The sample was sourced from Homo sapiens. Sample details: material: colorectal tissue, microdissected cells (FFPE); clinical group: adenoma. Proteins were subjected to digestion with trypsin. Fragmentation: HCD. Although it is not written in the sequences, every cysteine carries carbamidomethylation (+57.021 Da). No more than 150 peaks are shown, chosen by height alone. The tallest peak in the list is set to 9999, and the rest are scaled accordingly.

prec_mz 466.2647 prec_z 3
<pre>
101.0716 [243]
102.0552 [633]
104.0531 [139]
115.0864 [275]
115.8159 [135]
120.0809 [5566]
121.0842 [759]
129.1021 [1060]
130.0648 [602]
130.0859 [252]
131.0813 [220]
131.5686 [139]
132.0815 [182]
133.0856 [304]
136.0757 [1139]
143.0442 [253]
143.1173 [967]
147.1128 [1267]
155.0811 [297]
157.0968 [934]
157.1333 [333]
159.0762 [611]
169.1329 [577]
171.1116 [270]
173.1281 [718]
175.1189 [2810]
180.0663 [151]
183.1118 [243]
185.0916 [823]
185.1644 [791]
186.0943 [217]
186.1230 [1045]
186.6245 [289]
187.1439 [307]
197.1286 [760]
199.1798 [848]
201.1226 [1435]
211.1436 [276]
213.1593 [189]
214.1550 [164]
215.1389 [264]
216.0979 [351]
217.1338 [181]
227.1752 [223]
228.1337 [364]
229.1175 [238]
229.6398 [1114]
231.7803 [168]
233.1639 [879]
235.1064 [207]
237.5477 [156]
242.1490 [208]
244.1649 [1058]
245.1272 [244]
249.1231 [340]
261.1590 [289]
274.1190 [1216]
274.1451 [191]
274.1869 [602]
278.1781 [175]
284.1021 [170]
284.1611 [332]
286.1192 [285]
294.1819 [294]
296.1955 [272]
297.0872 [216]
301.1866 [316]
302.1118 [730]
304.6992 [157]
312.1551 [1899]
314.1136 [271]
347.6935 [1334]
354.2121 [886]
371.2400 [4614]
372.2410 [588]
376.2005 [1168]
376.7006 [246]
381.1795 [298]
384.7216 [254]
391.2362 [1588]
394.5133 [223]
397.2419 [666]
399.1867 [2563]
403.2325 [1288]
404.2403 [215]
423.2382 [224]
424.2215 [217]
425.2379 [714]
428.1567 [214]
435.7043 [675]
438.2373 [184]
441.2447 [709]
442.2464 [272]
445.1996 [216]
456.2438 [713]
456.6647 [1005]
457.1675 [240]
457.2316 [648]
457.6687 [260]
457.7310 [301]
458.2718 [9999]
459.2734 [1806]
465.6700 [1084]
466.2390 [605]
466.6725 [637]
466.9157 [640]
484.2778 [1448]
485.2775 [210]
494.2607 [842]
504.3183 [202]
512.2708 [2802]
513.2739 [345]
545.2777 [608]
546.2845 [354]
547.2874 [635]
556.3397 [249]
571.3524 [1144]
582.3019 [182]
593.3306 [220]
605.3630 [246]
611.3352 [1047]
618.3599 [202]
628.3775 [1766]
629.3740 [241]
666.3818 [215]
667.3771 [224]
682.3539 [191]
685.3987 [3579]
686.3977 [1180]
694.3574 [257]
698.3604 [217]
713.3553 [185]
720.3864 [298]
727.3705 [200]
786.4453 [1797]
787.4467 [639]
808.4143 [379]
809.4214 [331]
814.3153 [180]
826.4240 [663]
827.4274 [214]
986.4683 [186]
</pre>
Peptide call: SPVDIVTGGISPVR (confident, 99%)
PTMs: none | Chemical formula: C61H105N17O20 | Calculated monoisotopic mass: 1395.7722 Da | Precursor neutral mass: 1395.772 Da | Stretches of unproven order: S1-P2
Annotated peaks: [(175.1189, "y1"), (274.1869, "y2"), (371.2400, "y3"), (186.1230, "y3++"), (458.2718, "y4"), (229.6398, "y4++"), (571.3524, "y5"), (628.3775, "y6"), (685.3987, "y7"), (786.4453, "y8"), (185.0916, "b2"), (284.1611, "b3"), (399.1867, "b4"), (512.2708, "b5"), (611.3352, "b6"), (826.4240, "b9"), (354.2121, "y3-NH3"), (441.2447, "y4-NH3"), (384.7216, "y8-H2O++"), (381.1795, "b4-H2O"), (494.2607, "b5-H2O"), (593.3306, "b6-H2O"), (808.4143, "b9-H2O"), (157.0968, "a2"), (484.2778, "a5"), (131.0813, "internal TG-CO"), (143.1173, "internal GI-CO"), (159.0762, "internal TG"), (169.1329, "internal PV-CO"), (171.1116, "internal GI"), (173.1281, "internal VT-CO"), (183.1118, "internal VT-H2O"), (185.1644, "internal IV-CO"), (197.1286, "internal PV"), (201.1226, "internal VT"), (213.1593, "internal IV"), (216.0979, "internal TGG"), (228.1337, "internal GGI"), (229.1175, "internal DI"), (312.1551, "internal PVD"), (397.2419, "internal ISPV"), (425.2379, "internal PVDI"), (186.0943, "b2 13C"), (186.6245, "y3++ 13C"), (372.2410, "y3 13C"), (442.2464, "y4-NH3 13C"), (459.2734, "y4 13C"), (485.2775, "a5 13C"), (513.2739, "b5 13C"), (686.3977, "y7 13C"), (787.4467, "y8 13C"), (809.4214, "b9-H2O 13C"), (827.4274, "b9 13C")]